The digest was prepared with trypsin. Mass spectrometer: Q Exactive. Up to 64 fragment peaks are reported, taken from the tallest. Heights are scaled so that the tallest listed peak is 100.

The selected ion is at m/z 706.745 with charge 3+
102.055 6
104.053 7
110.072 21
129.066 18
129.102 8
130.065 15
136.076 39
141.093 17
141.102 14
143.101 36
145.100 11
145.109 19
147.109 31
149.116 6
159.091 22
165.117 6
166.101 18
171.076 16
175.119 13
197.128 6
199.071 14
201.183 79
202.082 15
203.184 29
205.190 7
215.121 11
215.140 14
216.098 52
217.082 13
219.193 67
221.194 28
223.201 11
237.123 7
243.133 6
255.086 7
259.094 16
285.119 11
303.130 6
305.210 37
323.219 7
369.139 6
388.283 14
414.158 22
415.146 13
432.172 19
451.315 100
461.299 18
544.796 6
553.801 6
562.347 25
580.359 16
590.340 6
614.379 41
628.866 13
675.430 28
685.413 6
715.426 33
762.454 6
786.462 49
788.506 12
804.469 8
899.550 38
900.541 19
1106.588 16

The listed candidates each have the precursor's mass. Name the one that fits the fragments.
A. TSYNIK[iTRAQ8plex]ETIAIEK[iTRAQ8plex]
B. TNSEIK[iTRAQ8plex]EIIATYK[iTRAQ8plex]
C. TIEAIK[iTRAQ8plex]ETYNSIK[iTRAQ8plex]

B, sequence TNSEIK[iTRAQ8plex]EIIATYK[iTRAQ8plex].

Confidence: 99%
Assignments: {"y1": 451.315, "b2": 216.098, "y4": 786.462, "y2": 614.379, "Y immonium": 136.076, "y5": 899.550, "intact tag": 305.210, "y3": 715.426, "int(EIK[iTRAQ8plex])": 675.430, "b4-H2O": 414.158, "b4": 432.172, "b7": 1106.588, "b2-NH3": 199.071, "b4-NH3": 415.146, "b3-H2O": 285.119, "int(EIK[iTRAQ8plex]E)": 804.469, "b3": 303.130, "b7-H2O++": 544.796, "b7++": 553.801, "E immonium": 102.055}